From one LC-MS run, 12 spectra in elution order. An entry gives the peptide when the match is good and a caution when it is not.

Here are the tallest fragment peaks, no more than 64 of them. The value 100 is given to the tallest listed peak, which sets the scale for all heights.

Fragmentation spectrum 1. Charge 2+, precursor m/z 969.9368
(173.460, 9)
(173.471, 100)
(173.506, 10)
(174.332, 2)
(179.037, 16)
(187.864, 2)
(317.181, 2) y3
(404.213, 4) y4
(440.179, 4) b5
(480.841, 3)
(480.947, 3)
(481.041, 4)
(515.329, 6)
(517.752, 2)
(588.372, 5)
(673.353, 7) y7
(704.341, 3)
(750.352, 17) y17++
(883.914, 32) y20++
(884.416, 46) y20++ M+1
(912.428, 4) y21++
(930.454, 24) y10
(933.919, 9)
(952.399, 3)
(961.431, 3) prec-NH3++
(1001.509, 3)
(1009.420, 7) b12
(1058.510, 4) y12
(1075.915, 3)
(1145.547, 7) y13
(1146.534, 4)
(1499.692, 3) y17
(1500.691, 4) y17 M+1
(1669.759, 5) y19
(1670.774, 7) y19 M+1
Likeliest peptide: DGPP[Oxidation]GPP[Oxidation]GSSGAP[Oxidation]GSP[Oxidation]GVSGP[Oxidation]K
Chance of being right: 70%
Observed mass: 1937.859 Da

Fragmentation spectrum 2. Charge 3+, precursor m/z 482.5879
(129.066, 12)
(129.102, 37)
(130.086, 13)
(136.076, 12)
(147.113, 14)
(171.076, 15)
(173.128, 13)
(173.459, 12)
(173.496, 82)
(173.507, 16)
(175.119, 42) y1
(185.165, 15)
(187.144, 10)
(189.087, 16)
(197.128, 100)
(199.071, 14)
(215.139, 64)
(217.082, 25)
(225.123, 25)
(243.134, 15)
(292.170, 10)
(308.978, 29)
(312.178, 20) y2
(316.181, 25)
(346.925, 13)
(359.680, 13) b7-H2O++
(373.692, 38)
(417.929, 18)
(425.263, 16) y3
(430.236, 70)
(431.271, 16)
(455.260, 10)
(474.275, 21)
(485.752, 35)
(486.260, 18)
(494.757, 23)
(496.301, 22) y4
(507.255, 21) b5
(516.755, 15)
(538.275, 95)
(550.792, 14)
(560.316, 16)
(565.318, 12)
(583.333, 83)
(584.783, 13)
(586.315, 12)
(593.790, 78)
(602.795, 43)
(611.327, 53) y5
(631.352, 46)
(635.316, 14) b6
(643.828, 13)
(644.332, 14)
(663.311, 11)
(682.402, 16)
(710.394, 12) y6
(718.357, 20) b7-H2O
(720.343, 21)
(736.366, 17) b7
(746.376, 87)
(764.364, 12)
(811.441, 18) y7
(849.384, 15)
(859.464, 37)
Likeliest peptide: KGSSFQTVS[Formyl]ALHR
Chance of being right: 70%
Alternative assignments: KGSSFQT[Formyl]VSALHR, probability 15%
Same sequence; the site is what is uncertain.
Observed mass: 1444.742 Da

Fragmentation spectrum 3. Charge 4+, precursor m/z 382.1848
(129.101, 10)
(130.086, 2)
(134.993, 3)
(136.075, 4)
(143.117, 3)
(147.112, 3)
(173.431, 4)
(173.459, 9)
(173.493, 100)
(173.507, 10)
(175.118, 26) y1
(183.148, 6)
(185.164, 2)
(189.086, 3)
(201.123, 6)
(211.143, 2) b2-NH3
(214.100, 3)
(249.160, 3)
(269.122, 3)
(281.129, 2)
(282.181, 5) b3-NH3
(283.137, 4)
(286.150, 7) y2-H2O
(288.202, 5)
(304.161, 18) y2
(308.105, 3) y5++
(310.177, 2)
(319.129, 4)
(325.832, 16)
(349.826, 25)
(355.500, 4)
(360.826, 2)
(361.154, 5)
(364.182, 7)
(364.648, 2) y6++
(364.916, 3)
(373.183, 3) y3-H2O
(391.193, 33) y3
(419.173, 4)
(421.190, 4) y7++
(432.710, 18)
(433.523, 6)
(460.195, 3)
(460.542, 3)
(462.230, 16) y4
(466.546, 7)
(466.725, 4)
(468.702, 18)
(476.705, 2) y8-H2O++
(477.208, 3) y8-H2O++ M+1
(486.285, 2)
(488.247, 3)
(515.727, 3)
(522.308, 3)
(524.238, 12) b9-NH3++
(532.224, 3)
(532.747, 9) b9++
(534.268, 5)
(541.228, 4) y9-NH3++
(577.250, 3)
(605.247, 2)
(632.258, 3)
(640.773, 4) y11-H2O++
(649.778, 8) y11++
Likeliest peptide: KVAEQELLDASER with a calcium ion in place of two protons (+37.947 Da) (unlocalised)
Chance of being right: 90%
Observed mass: 1524.710 Da

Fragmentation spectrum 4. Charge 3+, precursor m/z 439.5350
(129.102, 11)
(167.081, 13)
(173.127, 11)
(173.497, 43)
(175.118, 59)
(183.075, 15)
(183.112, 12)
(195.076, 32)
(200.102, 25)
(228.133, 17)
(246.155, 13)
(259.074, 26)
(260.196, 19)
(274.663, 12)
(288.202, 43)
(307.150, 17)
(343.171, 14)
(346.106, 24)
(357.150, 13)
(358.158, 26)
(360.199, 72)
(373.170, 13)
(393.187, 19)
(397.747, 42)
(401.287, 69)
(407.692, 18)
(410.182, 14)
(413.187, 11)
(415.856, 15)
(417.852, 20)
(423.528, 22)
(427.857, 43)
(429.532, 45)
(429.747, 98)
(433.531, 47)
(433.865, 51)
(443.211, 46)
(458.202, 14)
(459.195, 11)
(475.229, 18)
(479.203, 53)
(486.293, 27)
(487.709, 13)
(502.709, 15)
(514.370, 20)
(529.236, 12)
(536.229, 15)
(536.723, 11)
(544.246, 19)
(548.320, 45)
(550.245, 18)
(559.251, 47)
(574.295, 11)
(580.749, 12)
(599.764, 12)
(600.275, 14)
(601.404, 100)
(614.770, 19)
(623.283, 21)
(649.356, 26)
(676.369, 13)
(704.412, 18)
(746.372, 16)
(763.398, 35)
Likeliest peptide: not identified
Observed mass: 1315.583 Da

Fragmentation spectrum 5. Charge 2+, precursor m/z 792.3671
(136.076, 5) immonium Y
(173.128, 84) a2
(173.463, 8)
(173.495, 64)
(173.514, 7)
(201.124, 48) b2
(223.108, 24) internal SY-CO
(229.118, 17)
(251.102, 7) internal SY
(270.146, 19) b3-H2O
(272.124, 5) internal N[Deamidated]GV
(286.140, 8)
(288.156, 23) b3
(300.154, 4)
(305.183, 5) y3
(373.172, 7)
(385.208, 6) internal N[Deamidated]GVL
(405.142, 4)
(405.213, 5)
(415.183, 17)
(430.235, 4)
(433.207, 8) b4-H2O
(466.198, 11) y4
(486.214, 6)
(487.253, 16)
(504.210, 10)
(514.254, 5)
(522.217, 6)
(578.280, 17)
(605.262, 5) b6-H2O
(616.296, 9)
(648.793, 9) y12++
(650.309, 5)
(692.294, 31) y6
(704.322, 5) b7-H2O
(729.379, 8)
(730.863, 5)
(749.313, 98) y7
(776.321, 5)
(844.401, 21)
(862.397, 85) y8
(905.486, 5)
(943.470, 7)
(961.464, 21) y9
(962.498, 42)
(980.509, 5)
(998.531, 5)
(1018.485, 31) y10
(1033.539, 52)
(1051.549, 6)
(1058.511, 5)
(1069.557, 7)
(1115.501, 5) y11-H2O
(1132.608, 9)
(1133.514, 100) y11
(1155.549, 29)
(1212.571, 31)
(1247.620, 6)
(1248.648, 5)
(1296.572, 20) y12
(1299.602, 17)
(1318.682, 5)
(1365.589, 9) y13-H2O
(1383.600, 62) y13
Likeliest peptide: TVSYN[Deamidated]GVLGPEC[Carboxymethyl]GTK
Chance of being right: 99%
Mods: deamidation on N5 and carboxymethylation on C12
Observed mass: 1582.720 Da

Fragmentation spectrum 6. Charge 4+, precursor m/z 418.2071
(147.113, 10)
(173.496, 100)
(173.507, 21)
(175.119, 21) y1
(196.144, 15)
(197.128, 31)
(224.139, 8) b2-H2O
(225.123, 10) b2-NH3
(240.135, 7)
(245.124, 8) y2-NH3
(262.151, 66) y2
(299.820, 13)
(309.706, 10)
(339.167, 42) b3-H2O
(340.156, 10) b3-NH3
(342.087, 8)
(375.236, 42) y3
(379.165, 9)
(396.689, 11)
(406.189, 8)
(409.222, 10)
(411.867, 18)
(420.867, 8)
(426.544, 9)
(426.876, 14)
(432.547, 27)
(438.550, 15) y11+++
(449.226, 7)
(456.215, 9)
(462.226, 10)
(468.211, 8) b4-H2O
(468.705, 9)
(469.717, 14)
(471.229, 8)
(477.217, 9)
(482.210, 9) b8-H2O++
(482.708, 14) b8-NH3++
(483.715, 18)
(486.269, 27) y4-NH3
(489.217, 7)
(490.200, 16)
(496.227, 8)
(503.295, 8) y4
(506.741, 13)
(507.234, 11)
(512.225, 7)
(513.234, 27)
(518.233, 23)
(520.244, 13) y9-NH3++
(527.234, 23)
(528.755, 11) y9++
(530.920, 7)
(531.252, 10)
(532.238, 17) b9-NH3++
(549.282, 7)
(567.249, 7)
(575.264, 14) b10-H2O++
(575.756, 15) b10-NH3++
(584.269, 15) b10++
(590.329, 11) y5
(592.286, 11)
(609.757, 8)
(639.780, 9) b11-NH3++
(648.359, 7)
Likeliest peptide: QLDEKDTLVSQLSR + a calcium ion in place of two protons (+37.947 Da) (site open)
Chance of being right: 90%
Observed mass: 1668.799 Da

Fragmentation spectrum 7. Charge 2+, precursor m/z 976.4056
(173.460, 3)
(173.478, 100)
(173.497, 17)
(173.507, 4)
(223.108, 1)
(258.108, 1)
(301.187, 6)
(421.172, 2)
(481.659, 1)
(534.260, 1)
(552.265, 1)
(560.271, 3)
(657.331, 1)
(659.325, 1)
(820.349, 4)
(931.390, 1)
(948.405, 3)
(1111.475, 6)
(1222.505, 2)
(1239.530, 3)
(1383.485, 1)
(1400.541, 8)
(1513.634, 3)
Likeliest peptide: none found
Observed mass: 1950.797 Da

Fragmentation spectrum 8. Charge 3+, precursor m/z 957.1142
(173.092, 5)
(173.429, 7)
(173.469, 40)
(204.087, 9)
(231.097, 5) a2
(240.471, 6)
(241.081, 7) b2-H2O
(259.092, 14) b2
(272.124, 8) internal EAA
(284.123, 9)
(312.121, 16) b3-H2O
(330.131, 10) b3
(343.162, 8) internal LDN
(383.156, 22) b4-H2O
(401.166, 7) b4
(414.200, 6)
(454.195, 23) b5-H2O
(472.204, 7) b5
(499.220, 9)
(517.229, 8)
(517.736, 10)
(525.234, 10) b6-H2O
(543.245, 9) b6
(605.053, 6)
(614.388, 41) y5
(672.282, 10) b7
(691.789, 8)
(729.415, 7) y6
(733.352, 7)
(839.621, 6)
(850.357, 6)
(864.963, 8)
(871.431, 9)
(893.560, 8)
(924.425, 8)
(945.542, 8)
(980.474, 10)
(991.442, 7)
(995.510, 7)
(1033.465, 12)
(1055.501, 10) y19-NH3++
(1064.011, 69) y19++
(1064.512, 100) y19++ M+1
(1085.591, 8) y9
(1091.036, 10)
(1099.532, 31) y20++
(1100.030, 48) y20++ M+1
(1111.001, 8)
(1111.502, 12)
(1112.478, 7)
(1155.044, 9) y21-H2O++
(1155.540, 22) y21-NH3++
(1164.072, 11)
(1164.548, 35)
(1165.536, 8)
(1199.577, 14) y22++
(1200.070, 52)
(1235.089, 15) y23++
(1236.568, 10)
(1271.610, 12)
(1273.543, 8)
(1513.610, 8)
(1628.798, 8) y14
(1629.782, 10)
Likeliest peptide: EEAAAAEAPASQN[Deamidated]GEELDNLEDPEKLK
Chance of being right: 85%
Mods: deamidation on N13
Observed mass: 2868.321 Da

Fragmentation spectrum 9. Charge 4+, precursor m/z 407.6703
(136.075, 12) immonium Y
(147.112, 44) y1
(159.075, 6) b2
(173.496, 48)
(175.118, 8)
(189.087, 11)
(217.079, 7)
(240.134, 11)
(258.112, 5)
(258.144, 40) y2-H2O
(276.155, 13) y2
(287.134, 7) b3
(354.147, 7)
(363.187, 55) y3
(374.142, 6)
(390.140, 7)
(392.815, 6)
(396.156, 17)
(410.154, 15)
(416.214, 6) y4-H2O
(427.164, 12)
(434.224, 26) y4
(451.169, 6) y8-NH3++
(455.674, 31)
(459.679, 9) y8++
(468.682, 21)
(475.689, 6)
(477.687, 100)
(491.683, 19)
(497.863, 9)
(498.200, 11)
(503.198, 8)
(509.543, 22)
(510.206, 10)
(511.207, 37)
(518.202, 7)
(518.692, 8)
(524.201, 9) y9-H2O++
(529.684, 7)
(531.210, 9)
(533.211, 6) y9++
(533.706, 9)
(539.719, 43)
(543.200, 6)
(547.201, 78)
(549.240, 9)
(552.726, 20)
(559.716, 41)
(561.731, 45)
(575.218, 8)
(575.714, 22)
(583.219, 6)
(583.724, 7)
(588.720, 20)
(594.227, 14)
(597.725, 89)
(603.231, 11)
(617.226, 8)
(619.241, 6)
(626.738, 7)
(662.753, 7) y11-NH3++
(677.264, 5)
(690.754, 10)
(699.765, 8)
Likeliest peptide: TGQEFFAYPDASEK with a calcium ion in place of two protons (+37.947 Da); the site is not settled
Chance of being right: 90%
Observed mass: 1626.652 Da

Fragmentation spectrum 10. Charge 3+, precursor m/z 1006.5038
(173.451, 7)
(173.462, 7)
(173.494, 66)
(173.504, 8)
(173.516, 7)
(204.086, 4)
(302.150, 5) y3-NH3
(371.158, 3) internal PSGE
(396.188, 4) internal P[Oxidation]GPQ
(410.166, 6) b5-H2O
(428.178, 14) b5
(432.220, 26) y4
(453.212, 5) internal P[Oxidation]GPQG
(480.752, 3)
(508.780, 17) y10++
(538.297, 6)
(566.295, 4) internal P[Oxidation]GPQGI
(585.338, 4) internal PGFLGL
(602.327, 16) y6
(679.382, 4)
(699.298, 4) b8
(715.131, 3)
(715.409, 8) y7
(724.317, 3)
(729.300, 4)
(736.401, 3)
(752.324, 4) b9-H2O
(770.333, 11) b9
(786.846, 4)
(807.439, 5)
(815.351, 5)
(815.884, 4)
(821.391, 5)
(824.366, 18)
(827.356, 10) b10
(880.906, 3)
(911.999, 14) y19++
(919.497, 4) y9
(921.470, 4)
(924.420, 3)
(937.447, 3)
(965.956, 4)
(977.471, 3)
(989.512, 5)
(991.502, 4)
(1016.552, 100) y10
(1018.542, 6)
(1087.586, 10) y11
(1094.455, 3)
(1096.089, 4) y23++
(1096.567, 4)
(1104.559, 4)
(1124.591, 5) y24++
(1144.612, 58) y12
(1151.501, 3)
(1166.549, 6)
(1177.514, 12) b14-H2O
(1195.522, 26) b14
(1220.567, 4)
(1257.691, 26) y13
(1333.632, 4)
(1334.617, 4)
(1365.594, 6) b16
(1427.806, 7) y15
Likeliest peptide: GPSGEP[Oxidation]GTAGPP[Oxidation]GTP[Oxidation]GPQGILGAPGFLGLP[Oxidation]GSR
Chance of being right: 70%
Observed mass: 3016.490 Da

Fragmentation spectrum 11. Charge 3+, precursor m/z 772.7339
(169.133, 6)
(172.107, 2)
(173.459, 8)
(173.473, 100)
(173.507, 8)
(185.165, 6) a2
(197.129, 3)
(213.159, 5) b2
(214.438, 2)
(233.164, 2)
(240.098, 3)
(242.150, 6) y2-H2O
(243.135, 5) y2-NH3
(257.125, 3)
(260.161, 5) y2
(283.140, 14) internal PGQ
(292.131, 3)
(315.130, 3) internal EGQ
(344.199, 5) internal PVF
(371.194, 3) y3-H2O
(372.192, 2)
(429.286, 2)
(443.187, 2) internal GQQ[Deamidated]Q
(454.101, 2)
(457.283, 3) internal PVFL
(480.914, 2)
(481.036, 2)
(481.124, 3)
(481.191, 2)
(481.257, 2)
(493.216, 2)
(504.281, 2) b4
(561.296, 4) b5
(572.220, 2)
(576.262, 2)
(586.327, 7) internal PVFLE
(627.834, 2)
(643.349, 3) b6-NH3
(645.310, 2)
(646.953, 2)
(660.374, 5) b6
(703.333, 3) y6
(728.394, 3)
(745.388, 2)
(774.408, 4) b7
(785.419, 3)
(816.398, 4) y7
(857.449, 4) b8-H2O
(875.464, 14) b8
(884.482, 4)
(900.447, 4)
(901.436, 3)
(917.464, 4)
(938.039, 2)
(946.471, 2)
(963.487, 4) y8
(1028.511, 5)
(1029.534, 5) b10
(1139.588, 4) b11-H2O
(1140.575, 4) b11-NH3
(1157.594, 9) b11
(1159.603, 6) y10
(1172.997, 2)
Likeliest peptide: VIYQGVNTPGQPVFLEGQQ[Deamidated]QL
Chance of being right: 55%
Alternative assignments: VIYQGVNTPGQPVFLEGQ[Deamidated]QQL, probability 40%
Same sequence; the site is what is uncertain.
Observed mass: 2315.180 Da

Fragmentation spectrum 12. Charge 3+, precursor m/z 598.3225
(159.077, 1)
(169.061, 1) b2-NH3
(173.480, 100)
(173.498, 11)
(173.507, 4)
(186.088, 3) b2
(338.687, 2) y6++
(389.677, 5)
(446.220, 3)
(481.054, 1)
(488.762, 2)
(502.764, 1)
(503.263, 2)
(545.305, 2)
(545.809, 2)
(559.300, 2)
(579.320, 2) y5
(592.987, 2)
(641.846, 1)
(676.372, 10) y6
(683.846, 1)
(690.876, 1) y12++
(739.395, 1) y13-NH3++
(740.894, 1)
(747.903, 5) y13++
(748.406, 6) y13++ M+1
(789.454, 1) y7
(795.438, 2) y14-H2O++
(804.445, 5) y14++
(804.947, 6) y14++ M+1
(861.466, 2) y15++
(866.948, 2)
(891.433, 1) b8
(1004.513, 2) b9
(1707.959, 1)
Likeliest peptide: ANINVLDLIIPPSFTK with a calcium ion in place of two protons (+37.947 Da); the site is not settled
Chance of being right: 90%
Observed mass: 1791.946 Da

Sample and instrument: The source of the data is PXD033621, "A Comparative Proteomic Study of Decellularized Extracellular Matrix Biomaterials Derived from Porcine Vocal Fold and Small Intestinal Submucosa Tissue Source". The sample under study is from Sus scrofa. Experimental condition: material: vocal fold; treatment: native (not decellularized). Digested with trypsin. The data come from Orbitrap Fusion.